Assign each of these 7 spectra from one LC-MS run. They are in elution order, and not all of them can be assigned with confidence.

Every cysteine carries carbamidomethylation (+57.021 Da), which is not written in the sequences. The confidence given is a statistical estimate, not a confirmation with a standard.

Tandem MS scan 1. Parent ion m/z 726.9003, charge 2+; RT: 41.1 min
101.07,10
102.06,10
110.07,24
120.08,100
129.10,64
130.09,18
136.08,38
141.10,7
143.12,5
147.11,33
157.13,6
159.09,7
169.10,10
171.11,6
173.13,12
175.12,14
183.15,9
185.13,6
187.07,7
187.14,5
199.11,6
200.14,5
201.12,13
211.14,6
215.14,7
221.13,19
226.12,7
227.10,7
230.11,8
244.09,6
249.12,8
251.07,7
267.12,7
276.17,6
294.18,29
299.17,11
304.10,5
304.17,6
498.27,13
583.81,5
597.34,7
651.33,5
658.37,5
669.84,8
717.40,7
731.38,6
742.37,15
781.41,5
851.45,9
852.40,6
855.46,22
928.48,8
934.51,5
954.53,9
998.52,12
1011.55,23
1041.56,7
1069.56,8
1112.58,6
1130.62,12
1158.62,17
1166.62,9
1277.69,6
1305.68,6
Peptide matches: {"ERDELVIVGFFK with an M+1 precursor": "98%"}
Annotated peaks:
101.07,10 (unassigned)
102.06,10 (a1)
110.07,24 (unassigned)
120.08,100 (Imm-F)
129.10,64 (y1-H2O)
130.09,18 (y1-NH3)
136.08,38 (unassigned)
141.10,7 (unassigned)
143.12,5 (unassigned)
147.11,33 (y1)
157.13,6 (unassigned)
159.09,7 (unassigned)
169.10,10 (unassigned)
171.11,6 (unassigned)
173.13,12 (unassigned)
175.12,14 (unassigned)
183.15,9 (unassigned)
185.13,6 (unassigned)
187.07,7 (unassigned)
187.14,5 (unassigned)
199.11,6 (unassigned)
200.14,5 (unassigned)
201.12,13 (unassigned)
211.14,6 (unassigned)
215.14,7 (unassigned)
221.13,19 (unassigned)
226.12,7 (unassigned)
227.10,7 (unassigned)
230.11,8 (unassigned)
244.09,6 (unassigned)
249.12,8 (unassigned)
251.07,7 (unassigned)
267.12,7 (unassigned)
276.17,6 (y2-H2O)
294.18,29 (y2)
299.17,11 (unassigned)
304.10,5 (unassigned)
304.17,6 (internal VGF)
498.27,13 (y4)
583.81,5 (unassigned)
597.34,7 (y5)
651.33,5 (unassigned)
658.37,5 (unassigned)
669.84,8 (unassigned)
717.40,7 (prec-H2O 2+)
731.38,6 (unassigned)
742.37,15 (b6)
781.41,5 (unassigned)
851.45,9 (unassigned)
852.40,6 (unassigned)
855.46,22 (b7)
928.48,8 (unassigned)
934.51,5 (unassigned)
954.53,9 (b8)
998.52,12 (unassigned)
1011.55,23 (b9)
1041.56,7 (unassigned)
1069.56,8 (unassigned)
1112.58,6 (unassigned)
1130.62,12 (a10)
1158.62,17 (b10)
1166.62,9 (unassigned)
1277.69,6 (a11)
1305.68,6 (b11)

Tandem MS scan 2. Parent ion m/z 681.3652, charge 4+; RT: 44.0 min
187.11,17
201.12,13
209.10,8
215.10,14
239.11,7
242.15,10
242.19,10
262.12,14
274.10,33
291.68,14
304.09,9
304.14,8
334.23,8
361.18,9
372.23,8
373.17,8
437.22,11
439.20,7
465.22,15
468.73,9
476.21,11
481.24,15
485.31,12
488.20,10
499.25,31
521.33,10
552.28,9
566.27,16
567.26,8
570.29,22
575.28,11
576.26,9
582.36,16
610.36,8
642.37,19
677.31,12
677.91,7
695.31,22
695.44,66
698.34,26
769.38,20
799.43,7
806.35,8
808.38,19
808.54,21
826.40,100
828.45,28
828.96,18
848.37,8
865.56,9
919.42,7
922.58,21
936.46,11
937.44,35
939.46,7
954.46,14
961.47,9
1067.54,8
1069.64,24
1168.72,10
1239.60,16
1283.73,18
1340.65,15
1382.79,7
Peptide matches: {"IKVGSPLIGGFVDVTGDLQGAQAHTEL": "75%", "other": "25%"}
Annotated peaks:
187.11,17 (internal VD-CO)
201.12,13 (internal VT)
209.10,8 (internal AH)
215.10,14 (internal VD)
239.11,7 (internal HT)
242.15,10 (internal LQ)
242.19,10 (b2)
262.12,14 (internal GGF)
274.10,33 (internal TGD)
291.68,14 (b6 2+)
304.09,9 (unassigned)
304.14,8 (unassigned)
334.23,8 (unassigned)
361.18,9 (internal GGFV)
372.23,8 (internal KVGS)
373.17,8 (internal DVTG)
437.22,11 (unassigned)
439.20,7 (internal AHTE)
465.22,15 (unassigned)
468.73,9 (y9-H2O 2+)
476.21,11 (unassigned)
481.24,15 (y4-H2O)
485.31,12 (b5)
488.20,10 (unassigned)
499.25,31 (y4)
521.33,10 (unassigned)
552.28,9 (y5-H2O)
566.27,16 (unassigned)
567.26,8 (unassigned)
570.29,22 (y5)
575.28,11 (unassigned)
576.26,9 (unassigned)
582.36,16 (b6)
610.36,8 (unassigned)
642.37,19 (b13 2+)
677.31,12 (unassigned)
677.91,7 (unassigned)
695.31,22 (unassigned)
695.44,66 (b7)
698.34,26 (y6)
769.38,20 (y7)
799.43,7 (unassigned)
806.35,8 (unassigned)
808.38,19 (y8-H2O)
808.54,21 (b8)
826.40,100 (y8)
828.45,28 (b17 2+)
828.96,18 (unassigned)
848.37,8 (unassigned)
865.56,9 (b9)
919.42,7 (unassigned)
922.58,21 (b10)
936.46,11 (y9-H2O)
937.44,35 (y9-NH3)
939.46,7 (unassigned)
954.46,14 (y9)
961.47,9 (unassigned)
1067.54,8 (y10)
1069.64,24 (b11)
1168.72,10 (b12)
1239.60,16 (y12)
1283.73,18 (b13)
1340.65,15 (y13)
1382.79,7 (b14)

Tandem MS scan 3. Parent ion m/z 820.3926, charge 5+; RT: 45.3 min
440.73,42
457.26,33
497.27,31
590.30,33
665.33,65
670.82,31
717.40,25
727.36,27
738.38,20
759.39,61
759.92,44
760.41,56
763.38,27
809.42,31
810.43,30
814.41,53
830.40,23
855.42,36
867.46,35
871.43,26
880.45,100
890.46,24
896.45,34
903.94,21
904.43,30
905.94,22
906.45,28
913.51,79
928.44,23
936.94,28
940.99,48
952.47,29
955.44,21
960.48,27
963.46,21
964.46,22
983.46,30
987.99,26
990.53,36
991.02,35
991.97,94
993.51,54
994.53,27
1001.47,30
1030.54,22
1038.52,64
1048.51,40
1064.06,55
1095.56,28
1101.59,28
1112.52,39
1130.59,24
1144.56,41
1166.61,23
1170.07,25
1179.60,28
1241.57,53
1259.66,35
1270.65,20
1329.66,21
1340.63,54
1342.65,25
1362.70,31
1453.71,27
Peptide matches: {"KHETLEAAIADYSETVNELGDTANALVESEHPESEAVK with an M+1 precursor": "98%"}
Annotated peaks:
440.73,42 (b8 2+)
457.26,33 (unassigned)
497.27,31 (b9 2+)
590.30,33 (b11 2+)
665.33,65 (unassigned)
670.82,31 (y12 2+)
717.40,25 (unassigned)
727.36,27 (y13 2+)
738.38,20 (b6)
759.39,61 (y7)
759.92,44 (unassigned)
760.41,56 (unassigned)
763.38,27 (unassigned)
809.42,31 (b7)
810.43,30 (unassigned)
814.41,53 (unassigned)
830.40,23 (b15 2+)
855.42,36 (y16 2+)
867.46,35 (unassigned)
871.43,26 (unassigned)
880.45,100 (b8)
890.46,24 (unassigned)
896.45,34 (y8)
903.94,21 (unassigned)
904.43,30 (unassigned)
905.94,22 (y17 2+)
906.45,28 (y17 2+ 13C)
913.51,79 (unassigned)
928.44,23 (b17-NH3 2+)
936.94,28 (b17 2+)
940.99,48 (unassigned)
952.47,29 (unassigned)
955.44,21 (unassigned)
960.48,27 (unassigned)
963.46,21 (y18 2+)
964.46,22 (unassigned)
983.46,30 (y19-NH3 2+)
987.99,26 (unassigned)
990.53,36 (unassigned)
991.02,35 (unassigned)
991.97,94 (y19 2+)
993.51,54 (unassigned)
994.53,27 (unassigned)
1001.47,30 (b18 2+)
1030.54,22 (unassigned)
1038.52,64 (unassigned)
1048.51,40 (y20 2+)
1064.06,55 (unassigned)
1095.56,28 (unassigned)
1101.59,28 (unassigned)
1112.52,39 (y10)
1130.59,24 (unassigned)
1144.56,41 (unassigned)
1166.61,23 (unassigned)
1170.07,25 (unassigned)
1179.60,28 (b11)
1241.57,53 (y11)
1259.66,35 (unassigned)
1270.65,20 (unassigned)
1329.66,21 (unassigned)
1340.63,54 (y12)
1342.65,25 (b12)
1362.70,31 (unassigned)
1453.71,27 (y13)

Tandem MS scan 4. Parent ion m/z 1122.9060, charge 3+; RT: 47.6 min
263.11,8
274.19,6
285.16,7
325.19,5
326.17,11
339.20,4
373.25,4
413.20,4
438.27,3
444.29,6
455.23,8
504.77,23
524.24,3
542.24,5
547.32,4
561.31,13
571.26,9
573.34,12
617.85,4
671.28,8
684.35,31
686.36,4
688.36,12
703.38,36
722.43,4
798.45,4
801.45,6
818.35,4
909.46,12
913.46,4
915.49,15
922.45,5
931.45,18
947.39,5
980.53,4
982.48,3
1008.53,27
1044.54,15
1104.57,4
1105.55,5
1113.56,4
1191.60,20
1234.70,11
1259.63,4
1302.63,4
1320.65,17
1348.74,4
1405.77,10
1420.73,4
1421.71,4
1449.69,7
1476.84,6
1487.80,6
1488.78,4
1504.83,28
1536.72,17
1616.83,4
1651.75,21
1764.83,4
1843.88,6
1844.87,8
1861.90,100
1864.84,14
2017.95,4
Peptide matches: {"TGFHQLPQVILNGVPIDSEEFENLDEAVVR with an M+1 precursor": "99%"}
Annotated peaks:
263.11,8 (unassigned)
274.19,6 (y2)
285.16,7 (internal LNG)
325.19,5 (internal PQV)
326.17,11 (internal PID)
339.20,4 (internal QLP)
373.25,4 (y3)
413.20,4 (internal PIDS)
438.27,3 (internal LPQV)
444.29,6 (y4)
455.23,8 (b8 2+)
504.77,23 (b9 2+)
524.24,3 (unassigned)
542.24,5 (unassigned)
547.32,4 (unassigned)
561.31,13 (b10 2+)
571.26,9 (b5)
573.34,12 (y5)
617.85,4 (b11 2+)
671.28,8 (unassigned)
684.35,31 (b6)
686.36,4 (unassigned)
688.36,12 (y6)
703.38,36 (b13 2+)
722.43,4 (unassigned)
798.45,4 (unassigned)
801.45,6 (y7)
818.35,4 (unassigned)
909.46,12 (b8)
913.46,4 (unassigned)
915.49,15 (y8)
922.45,5 (y16-H2O 2+)
931.45,18 (y16 2+)
947.39,5 (unassigned)
980.53,4 (a9)
982.48,3 (unassigned)
1008.53,27 (b9)
1044.54,15 (y9)
1104.57,4 (unassigned)
1105.55,5 (unassigned)
1113.56,4 (unassigned)
1191.60,20 (y10)
1234.70,11 (b11)
1259.63,4 (unassigned)
1302.63,4 (y11-H2O)
1320.65,17 (y11)
1348.74,4 (b12)
1405.77,10 (b13)
1420.73,4 (unassigned)
1421.71,4 (unassigned)
1449.69,7 (y12)
1476.84,6 (a14)
1487.80,6 (b14-NH3)
1488.78,4 (unassigned)
1504.83,28 (b14)
1536.72,17 (y13)
1616.83,4 (unassigned)
1651.75,21 (y14)
1764.83,4 (y15)
1843.88,6 (y16-H2O)
1844.87,8 (y16-NH3)
1861.90,100 (y16)
1864.84,14 (unassigned)
2017.95,4 (unassigned)

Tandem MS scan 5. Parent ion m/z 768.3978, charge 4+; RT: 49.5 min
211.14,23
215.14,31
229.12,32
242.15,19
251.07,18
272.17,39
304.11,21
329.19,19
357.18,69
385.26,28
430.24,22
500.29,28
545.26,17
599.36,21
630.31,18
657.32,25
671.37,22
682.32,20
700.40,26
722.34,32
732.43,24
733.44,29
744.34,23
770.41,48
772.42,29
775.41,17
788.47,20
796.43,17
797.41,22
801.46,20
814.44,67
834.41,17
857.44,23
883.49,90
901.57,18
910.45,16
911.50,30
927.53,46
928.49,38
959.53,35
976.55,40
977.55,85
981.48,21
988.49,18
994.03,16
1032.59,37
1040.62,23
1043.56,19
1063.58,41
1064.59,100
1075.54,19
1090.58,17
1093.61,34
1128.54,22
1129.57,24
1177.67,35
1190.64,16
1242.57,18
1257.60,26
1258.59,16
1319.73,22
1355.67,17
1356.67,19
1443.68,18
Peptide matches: {"EREELLLPIYQQISVEFADLHDTPGR with an M+2 precursor": "98%"}
Annotated peaks:
211.14,23 (unassigned)
215.14,31 (unassigned)
229.12,32 (unassigned)
242.15,19 (unassigned)
251.07,18 (unassigned)
272.17,39 (unassigned)
304.11,21 (unassigned)
329.19,19 (y3)
357.18,69 (unassigned)
385.26,28 (unassigned)
430.24,22 (y4)
500.29,28 (unassigned)
545.26,17 (y5)
599.36,21 (unassigned)
630.31,18 (unassigned)
657.32,25 (b5)
671.37,22 (unassigned)
682.32,20 (y6)
700.40,26 (unassigned)
722.34,32 (y13 2+)
732.43,24 (unassigned)
733.44,29 (unassigned)
744.34,23 (unassigned)
770.41,48 (b6)
772.42,29 (unassigned)
775.41,17 (unassigned)
788.47,20 (unassigned)
796.43,17 (unassigned)
797.41,22 (unassigned)
801.46,20 (unassigned)
814.44,67 (unassigned)
834.41,17 (y15-NH3 2+)
857.44,23 (unassigned)
883.49,90 (b7)
901.57,18 (unassigned)
910.45,16 (y8)
911.50,30 (unassigned)
927.53,46 (unassigned)
928.49,38 (y24 3+)
959.53,35 (unassigned)
976.55,40 (unassigned)
977.55,85 (unassigned)
981.48,21 (y9)
988.49,18 (y17 2+)
994.03,16 (unassigned)
1032.59,37 (unassigned)
1040.62,23 (unassigned)
1043.56,19 (unassigned)
1063.58,41 (unassigned)
1064.59,100 (unassigned)
1075.54,19 (unassigned)
1090.58,17 (unassigned)
1093.61,34 (b9)
1128.54,22 (y10)
1129.57,24 (unassigned)
1177.67,35 (unassigned)
1190.64,16 (unassigned)
1242.57,18 (unassigned)
1257.60,26 (y11)
1258.59,16 (unassigned)
1319.73,22 (unassigned)
1355.67,17 (unassigned)
1356.67,19 (y12)
1443.68,18 (y13)

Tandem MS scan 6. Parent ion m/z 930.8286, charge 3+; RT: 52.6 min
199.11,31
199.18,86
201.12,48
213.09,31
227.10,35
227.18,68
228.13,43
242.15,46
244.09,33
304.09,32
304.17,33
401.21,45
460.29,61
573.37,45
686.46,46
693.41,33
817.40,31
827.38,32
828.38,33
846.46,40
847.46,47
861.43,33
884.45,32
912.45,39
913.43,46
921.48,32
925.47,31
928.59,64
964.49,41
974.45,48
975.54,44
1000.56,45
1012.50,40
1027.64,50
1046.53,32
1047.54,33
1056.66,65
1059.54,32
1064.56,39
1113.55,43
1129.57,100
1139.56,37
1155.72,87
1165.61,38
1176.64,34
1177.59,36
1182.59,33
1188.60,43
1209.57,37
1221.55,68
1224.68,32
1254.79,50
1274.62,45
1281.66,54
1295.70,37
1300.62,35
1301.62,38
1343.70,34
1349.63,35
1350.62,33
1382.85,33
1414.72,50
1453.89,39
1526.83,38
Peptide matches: {"ILGETM[+15.9949]Q[+0.9840]SSEEIAQVVQEIILGQKK with an M+2 precursor": "80%", "ILGETM[+15.9949]QSSEEIAQVVQEIILGQKK with an M+3 precursor": "10%", "other": "10%"}
Annotated peaks, taking the likeliest candidate:
199.11,31 (unassigned)
199.18,86 (a2)
201.12,48 (unassigned)
213.09,31 (unassigned)
227.10,35 (unassigned)
227.18,68 (b2)
228.13,43 (unassigned)
242.15,46 (unassigned)
244.09,33 (unassigned)
304.09,32 (unassigned)
304.17,33 (unassigned)
401.21,45 (unassigned)
460.29,61 (y4)
573.37,45 (y5)
686.46,46 (y6)
693.41,33 (unassigned)
817.40,31 (unassigned)
827.38,32 (unassigned)
828.38,33 (unassigned)
846.46,40 (unassigned)
847.46,47 (unassigned)
861.43,33 (unassigned)
884.45,32 (unassigned)
912.45,39 (unassigned)
913.43,46 (unassigned)
921.48,32 (unassigned)
925.47,31 (unassigned)
928.59,64 (y8)
964.49,41 (unassigned)
974.45,48 (unassigned)
975.54,44 (unassigned)
1000.56,45 (unassigned)
1012.50,40 (unassigned)
1027.64,50 (unassigned)
1046.53,32 (unassigned)
1047.54,33 (unassigned)
1056.66,65 (y9)
1059.54,32 (unassigned)
1064.56,39 (unassigned)
1113.55,43 (unassigned)
1129.57,100 (unassigned)
1139.56,37 (unassigned)
1155.72,87 (y10)
1165.61,38 (unassigned)
1176.64,34 (unassigned)
1177.59,36 (unassigned)
1182.59,33 (unassigned)
1188.60,43 (unassigned)
1209.57,37 (unassigned)
1221.55,68 (unassigned)
1224.68,32 (unassigned)
1254.79,50 (y11)
1274.62,45 (unassigned)
1281.66,54 (y23 2+)
1295.70,37 (unassigned)
1300.62,35 (unassigned)
1301.62,38 (unassigned)
1343.70,34 (unassigned)
1349.63,35 (unassigned)
1350.62,33 (unassigned)
1382.85,33 (y12)
1414.72,50 (unassigned)
1453.89,39 (y13)
1526.83,38 (unassigned)

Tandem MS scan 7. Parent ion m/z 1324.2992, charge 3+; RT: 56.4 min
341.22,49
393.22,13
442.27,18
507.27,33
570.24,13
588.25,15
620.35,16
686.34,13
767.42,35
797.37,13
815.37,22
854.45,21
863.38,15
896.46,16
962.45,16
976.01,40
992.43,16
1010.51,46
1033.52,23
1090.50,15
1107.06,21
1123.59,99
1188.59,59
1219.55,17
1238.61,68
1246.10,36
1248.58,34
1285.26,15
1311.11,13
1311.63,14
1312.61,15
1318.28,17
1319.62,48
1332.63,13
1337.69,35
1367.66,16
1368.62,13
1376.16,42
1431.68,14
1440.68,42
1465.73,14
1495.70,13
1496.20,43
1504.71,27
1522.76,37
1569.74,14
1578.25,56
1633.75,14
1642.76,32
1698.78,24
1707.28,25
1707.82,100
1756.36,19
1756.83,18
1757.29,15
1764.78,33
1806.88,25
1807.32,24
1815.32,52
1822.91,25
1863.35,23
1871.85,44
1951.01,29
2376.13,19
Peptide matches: {"VQLTDEEFQELFDYFDKDKGGQVDINEFINAFR with an M+1 precursor": "99%"}
Annotated peaks:
341.22,49 (b3)
393.22,13 (y3)
442.27,18 (b4)
507.27,33 (y4)
570.24,13 (unassigned)
588.25,15 (unassigned)
620.35,16 (y5)
686.34,13 (b6)
767.42,35 (y6)
797.37,13 (b7-H2O)
815.37,22 (b7)
854.45,21 (y15 2+)
863.38,15 (unassigned)
896.46,16 (y7)
962.45,16 (b8)
976.01,40 (y17 2+)
992.43,16 (unassigned)
1010.51,46 (y8)
1033.52,23 (y18 2+)
1090.50,15 (b9)
1107.06,21 (y19 2+)
1123.59,99 (y9)
1188.59,59 (y20 2+)
1219.55,17 (b10)
1238.61,68 (y10)
1246.10,36 (y21 2+)
1248.58,34 (unassigned)
1285.26,15 (unassigned)
1311.11,13 (y22-NH3 2+)
1311.63,14 (unassigned)
1312.61,15 (unassigned)
1318.28,17 (prec-NH3 3+)
1319.62,48 (y22 2+)
1332.63,13 (b11)
1337.69,35 (y11)
1367.66,16 (y23-NH3 2+)
1368.62,13 (unassigned)
1376.16,42 (y23 2+)
1431.68,14 (y24-H2O 2+)
1440.68,42 (y24 2+)
1465.73,14 (y12)
1495.70,13 (y25-H2O 2+)
1496.20,43 (y25-NH3 2+)
1504.71,27 (y25 2+)
1522.76,37 (y13)
1569.74,14 (y26-NH3 2+)
1578.25,56 (y26 2+)
1633.75,14 (y27-H2O 2+)
1642.76,32 (y27 2+)
1698.78,24 (y28-NH3 2+)
1707.28,25 (y28 2+)
1707.82,100 (unassigned)
1756.36,19 (unassigned)
1756.83,18 (unassigned)
1757.29,15 (unassigned)
1764.78,33 (y29 2+)
1806.88,25 (unassigned)
1807.32,24 (unassigned)
1815.32,52 (y30 2+)
1822.91,25 (y16)
1863.35,23 (y31-NH3 2+)
1871.85,44 (y31 2+)
1951.01,29 (y17)
2376.13,19 (y20)

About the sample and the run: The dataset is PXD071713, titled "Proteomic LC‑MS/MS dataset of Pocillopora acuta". Taxonomy: Pocillopora acuta. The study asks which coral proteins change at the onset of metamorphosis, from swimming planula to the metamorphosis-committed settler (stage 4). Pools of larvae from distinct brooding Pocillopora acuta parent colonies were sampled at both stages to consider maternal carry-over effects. Pools of 10 larvae extracted with TFA and neutralised with Tris, reduced (TCEP), alkylated (chloroacetamide), trypsin-digested and C18-desalted. NanoLC on CSH C18 with a 45 min gradient, Q Exactive HF, positive ESI, Top20 DDA. Sample conditions: material: whole larvae (pool of 10); time: stage 4 settler. The sample was digested using trypsin. Instrument: Q Exactive HF (fragmentation by HCD).